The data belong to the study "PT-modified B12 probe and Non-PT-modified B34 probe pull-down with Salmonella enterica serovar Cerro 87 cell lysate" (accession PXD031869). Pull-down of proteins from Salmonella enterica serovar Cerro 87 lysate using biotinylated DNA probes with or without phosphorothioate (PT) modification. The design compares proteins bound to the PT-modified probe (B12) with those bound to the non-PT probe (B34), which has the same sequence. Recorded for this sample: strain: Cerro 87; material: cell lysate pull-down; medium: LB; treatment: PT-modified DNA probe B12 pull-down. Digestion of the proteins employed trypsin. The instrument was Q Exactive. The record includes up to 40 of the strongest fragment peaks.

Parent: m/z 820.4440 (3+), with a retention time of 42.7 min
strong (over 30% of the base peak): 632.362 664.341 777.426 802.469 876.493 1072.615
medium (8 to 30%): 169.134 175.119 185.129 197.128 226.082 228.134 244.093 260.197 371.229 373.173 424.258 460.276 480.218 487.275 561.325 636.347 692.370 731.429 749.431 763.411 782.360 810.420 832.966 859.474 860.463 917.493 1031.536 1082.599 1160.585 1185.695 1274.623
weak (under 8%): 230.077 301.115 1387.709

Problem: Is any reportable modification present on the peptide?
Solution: None.

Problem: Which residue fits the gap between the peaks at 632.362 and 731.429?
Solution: A residue mass of 99.068, that of valine (V), matches the observed gap of 99.067.

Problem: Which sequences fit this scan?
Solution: ALLDNHIVPVINENDAVATAEIK (prob. 99%)

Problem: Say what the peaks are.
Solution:
169.134: int VP-CO
185.129: b2
197.128: int VP
226.082: int NE-H2O
228.134: int IN
230.077: int DN
244.093: int NE
260.197: y2
301.115: int NDA
371.229: y3-H2O
373.173: int ATAE
424.258: int PVIN
460.276: y4
480.218: int LDNH
487.275: b9++
561.325: y5
632.362: y6
636.347: a6
664.341: b6
731.429: y7
749.431: a7
763.411: b14-NH3++
777.426: b7
802.469: y8
859.474: b8-NH3
876.493: b8
917.493: y9
1031.536: y10
1072.615: b10
1160.585: y11
1185.695: b11
1274.623: y12
1387.709: y13

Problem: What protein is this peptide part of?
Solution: Glutamate 5-kinase (proB, P65792, Salmonella typhimurium), residues 123 to 145 (shared; other genes: 2).

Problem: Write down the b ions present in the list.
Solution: b2, b6, b7, b8, b9, b10 and b11.